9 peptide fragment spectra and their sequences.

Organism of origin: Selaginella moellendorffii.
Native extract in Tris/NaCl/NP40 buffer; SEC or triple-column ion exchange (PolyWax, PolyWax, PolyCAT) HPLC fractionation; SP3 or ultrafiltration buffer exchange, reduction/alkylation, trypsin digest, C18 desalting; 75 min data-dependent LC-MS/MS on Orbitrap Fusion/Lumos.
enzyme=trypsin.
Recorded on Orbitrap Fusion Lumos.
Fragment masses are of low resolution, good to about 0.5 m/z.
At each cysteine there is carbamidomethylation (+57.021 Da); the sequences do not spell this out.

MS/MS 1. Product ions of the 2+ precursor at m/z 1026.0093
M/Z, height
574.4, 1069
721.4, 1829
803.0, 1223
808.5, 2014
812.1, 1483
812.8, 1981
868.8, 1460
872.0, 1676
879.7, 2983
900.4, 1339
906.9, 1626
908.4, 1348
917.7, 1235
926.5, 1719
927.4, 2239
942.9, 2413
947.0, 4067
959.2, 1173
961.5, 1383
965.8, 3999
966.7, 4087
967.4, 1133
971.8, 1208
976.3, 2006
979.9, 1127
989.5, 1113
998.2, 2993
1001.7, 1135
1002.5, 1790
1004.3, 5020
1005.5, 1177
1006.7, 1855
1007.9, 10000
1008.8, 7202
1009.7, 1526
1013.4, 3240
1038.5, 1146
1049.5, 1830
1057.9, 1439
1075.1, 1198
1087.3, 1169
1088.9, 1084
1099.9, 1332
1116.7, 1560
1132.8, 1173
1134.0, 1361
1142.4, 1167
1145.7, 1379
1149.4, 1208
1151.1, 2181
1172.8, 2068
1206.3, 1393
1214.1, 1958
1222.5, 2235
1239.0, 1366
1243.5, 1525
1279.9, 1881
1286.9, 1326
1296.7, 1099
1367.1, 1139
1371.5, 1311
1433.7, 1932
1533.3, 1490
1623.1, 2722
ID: SEVIPAFEEAVASM(ox)SVGGVR (confidence 0.90)
Matched peaks: y6 at 574.4, y7 at 721.4, y8 at 808.5, y16(2+) at 812.1, y17(2+) at 868.8, y9 at 879.7, b9 at 1002.5, y11 at 1049.5, b11 at 1172.8

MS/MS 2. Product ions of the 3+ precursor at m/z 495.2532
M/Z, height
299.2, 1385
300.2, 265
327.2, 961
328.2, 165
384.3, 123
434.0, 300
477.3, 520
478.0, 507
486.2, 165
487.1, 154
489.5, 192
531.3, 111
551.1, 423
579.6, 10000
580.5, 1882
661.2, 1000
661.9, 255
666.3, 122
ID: YYGFSGGRPLNPR (confidence 0.90)
Matched peaks: a2 at 299.2, b2 at 327.2, y8(2+) at 434.0, y9(2+) at 477.3, y10(2+) at 551.1, y11(2+) at 579.6, y12(2+) at 661.2

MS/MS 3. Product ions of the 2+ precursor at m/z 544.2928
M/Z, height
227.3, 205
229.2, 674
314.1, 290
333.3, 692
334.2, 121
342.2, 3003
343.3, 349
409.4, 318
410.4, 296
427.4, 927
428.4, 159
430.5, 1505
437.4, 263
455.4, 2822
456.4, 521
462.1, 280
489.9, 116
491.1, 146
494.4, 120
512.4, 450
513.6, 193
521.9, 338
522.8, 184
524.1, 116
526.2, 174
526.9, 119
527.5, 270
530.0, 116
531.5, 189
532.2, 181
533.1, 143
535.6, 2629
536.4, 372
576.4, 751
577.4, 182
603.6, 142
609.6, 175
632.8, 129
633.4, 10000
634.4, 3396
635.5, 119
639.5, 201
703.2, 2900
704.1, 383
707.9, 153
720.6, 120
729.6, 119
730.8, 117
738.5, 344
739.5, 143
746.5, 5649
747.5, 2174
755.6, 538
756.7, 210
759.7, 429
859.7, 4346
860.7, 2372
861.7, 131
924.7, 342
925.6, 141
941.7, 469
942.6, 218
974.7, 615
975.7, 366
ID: LDILGNEWK (confidence 0.99)
Matched peaks: b2 at 229.2, y2 at 333.3, b3 at 342.2, a4 at 427.4, y7(2+) at 430.5, b4-H2O at 437.4, b4 at 455.4, b4 isotope at 456.4, b5 at 512.4, b5 isotope at 513.6, p-H2O(2+) at 535.6, y4 at 576.4, y4 isotope at 577.4, y5 at 633.4, y5 isotope at 634.4, b7-NH3 at 738.5, b7-NH3 isotope at 739.5, y6 at 746.5, y6 isotope at 747.5, b7 at 755.6, b7 isotope at 756.7, y7 at 859.7, y7 isotope at 860.7, b8-NH3 at 924.7, b8-NH3 isotope at 925.6, b8 at 941.7, b8 isotope at 942.6, y8 at 974.7, y8 isotope at 975.7

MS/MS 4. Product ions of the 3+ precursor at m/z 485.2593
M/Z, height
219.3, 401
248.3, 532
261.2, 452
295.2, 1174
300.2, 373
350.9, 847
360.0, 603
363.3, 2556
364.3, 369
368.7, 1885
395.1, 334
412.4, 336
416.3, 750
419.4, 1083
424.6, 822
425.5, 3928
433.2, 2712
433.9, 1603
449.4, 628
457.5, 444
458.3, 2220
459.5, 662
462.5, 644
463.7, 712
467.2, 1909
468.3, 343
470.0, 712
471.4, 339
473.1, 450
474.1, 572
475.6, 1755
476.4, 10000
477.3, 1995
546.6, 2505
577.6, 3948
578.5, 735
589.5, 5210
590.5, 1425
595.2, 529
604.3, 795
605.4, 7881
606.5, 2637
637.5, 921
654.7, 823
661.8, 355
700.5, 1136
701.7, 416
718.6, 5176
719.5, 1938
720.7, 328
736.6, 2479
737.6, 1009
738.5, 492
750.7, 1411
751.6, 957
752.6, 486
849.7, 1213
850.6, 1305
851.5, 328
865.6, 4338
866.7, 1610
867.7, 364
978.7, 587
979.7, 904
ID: KTDLFMELIDTK (confidence 0.99)
Matched peaks: y2 at 248.3, y6-H2O(2+) at 350.9, y3 at 363.3, y3 isotope at 364.3, b6(2+) at 368.7, y7(2+) at 425.5, b7(2+) at 433.2, b4 at 458.3, b4 isotope at 459.5, y4 at 476.4, y4 isotope at 477.3, b9(2+) or y9-H2O(2+) at 546.6, y5 at 589.5, y5 isotope at 590.5, b5 at 605.4, b5 isotope at 606.5, b11(2+) or y11-H2O(2+) at 654.7, y6 at 718.6, y6 isotope at 719.5, b6 at 736.6, b6 isotope at 737.6, y7 at 849.7, b7 at 865.6, b7 isotope at 866.7, b8 at 978.7

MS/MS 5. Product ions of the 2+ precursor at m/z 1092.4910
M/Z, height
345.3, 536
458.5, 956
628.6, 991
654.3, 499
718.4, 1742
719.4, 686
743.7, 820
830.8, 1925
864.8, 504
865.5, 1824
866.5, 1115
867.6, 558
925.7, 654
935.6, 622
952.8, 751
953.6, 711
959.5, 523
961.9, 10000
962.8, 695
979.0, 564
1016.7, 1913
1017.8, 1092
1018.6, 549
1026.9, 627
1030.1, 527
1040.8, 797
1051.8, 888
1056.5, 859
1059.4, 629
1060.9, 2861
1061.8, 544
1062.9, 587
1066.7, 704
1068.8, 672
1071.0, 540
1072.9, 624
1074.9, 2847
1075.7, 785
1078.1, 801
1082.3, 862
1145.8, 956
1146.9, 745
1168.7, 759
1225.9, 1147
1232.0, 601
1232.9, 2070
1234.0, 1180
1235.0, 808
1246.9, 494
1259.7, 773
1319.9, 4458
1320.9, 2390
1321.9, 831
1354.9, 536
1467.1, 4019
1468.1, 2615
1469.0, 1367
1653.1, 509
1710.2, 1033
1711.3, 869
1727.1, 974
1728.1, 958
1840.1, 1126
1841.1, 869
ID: M(ox)DPDGWFSSEWSDAVLGIR (confidence 0.99)
Matched peaks: y3 at 345.3, y4 at 458.5, y6 at 628.6, b6 at 718.4, b6 isotope at 719.4, y7 at 743.7, y8 at 830.8, b7 at 865.5, b7 isotope at 866.5, y17-H2O(2+) at 952.8, y17(2+) at 961.9, y9 at 1016.7, y9 isotope at 1017.8, y10 at 1145.8, y10 isotope at 1146.9, b10 at 1168.7, y11 at 1232.9, y11 isotope at 1234.0, y12 at 1319.9, y12 isotope at 1320.9, b11 at 1354.9, y13 at 1467.1, y13 isotope at 1468.1, y14 at 1653.1, y15 at 1710.2, y15 isotope at 1711.3, b16 at 1840.1, b16 isotope at 1841.1

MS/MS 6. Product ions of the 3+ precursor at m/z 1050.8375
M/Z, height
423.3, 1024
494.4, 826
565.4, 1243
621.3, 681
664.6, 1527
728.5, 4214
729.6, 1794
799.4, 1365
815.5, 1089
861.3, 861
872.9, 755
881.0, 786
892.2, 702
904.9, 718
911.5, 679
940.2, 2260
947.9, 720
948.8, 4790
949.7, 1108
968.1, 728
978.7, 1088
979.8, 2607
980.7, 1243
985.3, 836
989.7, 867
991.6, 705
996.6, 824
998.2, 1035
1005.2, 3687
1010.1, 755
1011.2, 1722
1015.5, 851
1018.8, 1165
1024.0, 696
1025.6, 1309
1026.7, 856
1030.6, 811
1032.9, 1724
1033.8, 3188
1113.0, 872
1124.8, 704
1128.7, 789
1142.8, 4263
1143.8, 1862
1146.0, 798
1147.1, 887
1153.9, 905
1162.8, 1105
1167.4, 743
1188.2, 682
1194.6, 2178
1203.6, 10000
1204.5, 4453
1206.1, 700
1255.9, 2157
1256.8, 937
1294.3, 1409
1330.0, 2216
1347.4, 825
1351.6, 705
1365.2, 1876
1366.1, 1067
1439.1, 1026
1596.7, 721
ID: QTVVSDGQYNYNNLLDAIVDTVYAAM(ox)EK (confidence 0.90)
Matched peaks: y3 at 423.3, y4 at 494.4, y5 at 565.4, y6 at 728.5, y6 isotope at 729.6, b14(2+) at 799.4, b8 at 815.5, y8-NH3 at 911.5, y17(2+) or b17(2+) at 948.8, b9 at 978.7, b18(2+) at 1005.2, y9-H2O at 1025.6, y9-H2O isotope at 1026.7, y10-H2O at 1124.8, y10 at 1142.8, y10 isotope at 1143.8, b21-H2O(2+) at 1153.9, b21(2+) at 1162.8, b22-H2O(2+) at 1203.6, y11 or b11 at 1255.9, b14 at 1596.7

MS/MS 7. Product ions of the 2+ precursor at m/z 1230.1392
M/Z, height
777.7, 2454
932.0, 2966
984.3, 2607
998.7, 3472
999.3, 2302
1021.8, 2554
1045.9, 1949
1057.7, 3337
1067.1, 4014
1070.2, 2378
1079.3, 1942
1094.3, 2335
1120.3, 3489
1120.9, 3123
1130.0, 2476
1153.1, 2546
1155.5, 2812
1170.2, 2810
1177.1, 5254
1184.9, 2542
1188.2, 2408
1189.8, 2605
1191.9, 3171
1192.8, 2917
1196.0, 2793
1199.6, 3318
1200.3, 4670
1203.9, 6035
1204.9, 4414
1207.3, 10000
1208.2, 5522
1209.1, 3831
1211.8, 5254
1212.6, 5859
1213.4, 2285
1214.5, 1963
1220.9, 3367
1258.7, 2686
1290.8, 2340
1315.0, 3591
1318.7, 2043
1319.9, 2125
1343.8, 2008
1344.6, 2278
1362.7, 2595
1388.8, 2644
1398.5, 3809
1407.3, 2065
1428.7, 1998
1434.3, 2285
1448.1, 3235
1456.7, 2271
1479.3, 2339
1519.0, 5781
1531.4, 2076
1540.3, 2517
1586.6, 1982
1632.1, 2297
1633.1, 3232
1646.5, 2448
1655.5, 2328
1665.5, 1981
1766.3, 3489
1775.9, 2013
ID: QVSSELAILAEEADLIVLEGM(ox)GR (confidence 0.90)
Matched peaks: y11 at 1189.8, p-H2O(2+) at 1220.9, y12 at 1318.7, y12 isotope at 1319.9, b14 at 1456.7, y14 at 1519.0, y15 at 1632.1

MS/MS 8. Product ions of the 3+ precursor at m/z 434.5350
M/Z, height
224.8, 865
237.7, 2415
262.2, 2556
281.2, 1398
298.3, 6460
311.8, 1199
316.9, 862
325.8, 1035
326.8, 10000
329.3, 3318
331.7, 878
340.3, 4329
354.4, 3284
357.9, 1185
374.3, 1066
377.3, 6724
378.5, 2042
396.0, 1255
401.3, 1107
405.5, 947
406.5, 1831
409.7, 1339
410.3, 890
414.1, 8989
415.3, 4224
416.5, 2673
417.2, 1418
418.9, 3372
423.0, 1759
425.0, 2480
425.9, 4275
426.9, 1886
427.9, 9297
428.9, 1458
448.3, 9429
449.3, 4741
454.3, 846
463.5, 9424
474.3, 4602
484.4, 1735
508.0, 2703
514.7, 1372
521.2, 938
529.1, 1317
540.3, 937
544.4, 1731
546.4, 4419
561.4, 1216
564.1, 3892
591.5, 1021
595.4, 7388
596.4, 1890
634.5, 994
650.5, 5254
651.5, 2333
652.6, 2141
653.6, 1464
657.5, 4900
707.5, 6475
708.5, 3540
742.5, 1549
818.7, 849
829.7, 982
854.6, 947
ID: GHVSYYFADSR (confidence 0.98)
Matched peaks: y4(2+) at 224.8, y2 at 262.2, y5(2+) at 298.3, b6(2+) at 354.4, y3 at 377.3, b7(2+) at 427.9, y4 at 448.3, b8-H2O(2+) at 454.3, b8(2+) at 463.5, y5 at 595.4, y5 isotope at 596.4, b6 at 707.5, b6 isotope at 708.5

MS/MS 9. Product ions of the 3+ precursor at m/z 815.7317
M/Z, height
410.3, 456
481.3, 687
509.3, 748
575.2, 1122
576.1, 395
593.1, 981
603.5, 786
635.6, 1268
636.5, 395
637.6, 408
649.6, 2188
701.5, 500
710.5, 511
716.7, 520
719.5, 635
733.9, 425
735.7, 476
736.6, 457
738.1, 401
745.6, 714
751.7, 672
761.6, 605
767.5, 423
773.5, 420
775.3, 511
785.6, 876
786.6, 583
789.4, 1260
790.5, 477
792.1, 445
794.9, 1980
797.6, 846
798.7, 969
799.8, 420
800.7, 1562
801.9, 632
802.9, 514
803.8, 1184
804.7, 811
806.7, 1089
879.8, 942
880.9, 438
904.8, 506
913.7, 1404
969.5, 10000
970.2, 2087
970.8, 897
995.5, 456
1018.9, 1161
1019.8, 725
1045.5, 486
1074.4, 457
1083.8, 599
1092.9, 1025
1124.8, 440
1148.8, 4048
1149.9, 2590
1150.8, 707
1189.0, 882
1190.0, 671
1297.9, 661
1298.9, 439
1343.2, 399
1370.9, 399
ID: M(ox)DM(ox)VPGALEHALPFSTLEDALR (confidence 0.99)
Matched peaks: b3 at 410.3, b4 at 509.3, y10(2+) at 575.2, b11(2+) at 593.1, y5 at 603.5, b12(2+) at 649.6, y6 at 716.7, y13(2+) at 735.7, y8 at 904.8, y18(2+) at 969.5, y19(2+) at 1018.9, y10 at 1148.8